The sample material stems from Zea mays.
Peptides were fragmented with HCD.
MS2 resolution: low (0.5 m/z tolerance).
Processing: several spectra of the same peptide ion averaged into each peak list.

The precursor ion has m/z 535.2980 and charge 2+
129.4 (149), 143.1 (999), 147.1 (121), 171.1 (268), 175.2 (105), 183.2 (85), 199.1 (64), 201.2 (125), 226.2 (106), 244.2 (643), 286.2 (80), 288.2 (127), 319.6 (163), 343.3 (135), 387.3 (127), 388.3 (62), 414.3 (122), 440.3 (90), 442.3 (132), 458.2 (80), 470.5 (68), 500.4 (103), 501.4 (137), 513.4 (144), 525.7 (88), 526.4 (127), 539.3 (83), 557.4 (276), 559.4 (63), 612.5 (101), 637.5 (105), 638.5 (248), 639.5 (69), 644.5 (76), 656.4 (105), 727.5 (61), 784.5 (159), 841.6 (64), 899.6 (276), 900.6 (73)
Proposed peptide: GLDGDVVAVPK
P(correct): 0.99
PTMs: none | Elemental formula: C47H80N12O16 | Matched intensity: 64% | Cleavages seen: 7 of 10
Marked peaks:
129.4 149 unassigned
143.1 999 a2
147.1 121 y1
171.1 268 b2
175.2 105 unassigned
183.2 85 unassigned
199.1 64 unassigned
201.2 125 unassigned
226.2 106 y2-H2O
244.2 643 y2
286.2 80 b3
288.2 127 unassigned
319.6 163 unassigned
343.3 135 b4 or y3
387.3 127 unassigned
388.3 62 unassigned
414.3 122 y4
440.3 90 b5-H2O
442.3 132 unassigned
458.2 80 b5
470.5 68 unassigned
500.4 103 unassigned
501.4 137 unassigned
513.4 144 y5
525.7 88 unassigned
526.4 127 p-H2O++
539.3 83 b6-H2O
557.4 276 b6
559.4 63 unassigned
612.5 101 y6
637.5 105 unassigned
638.5 248 unassigned
639.5 69 unassigned
644.5 76 unassigned
656.4 105 b7
727.5 61 unassigned
784.5 159 y8
841.6 64 unassigned
899.6 276 y9
900.6 73 y9 M+1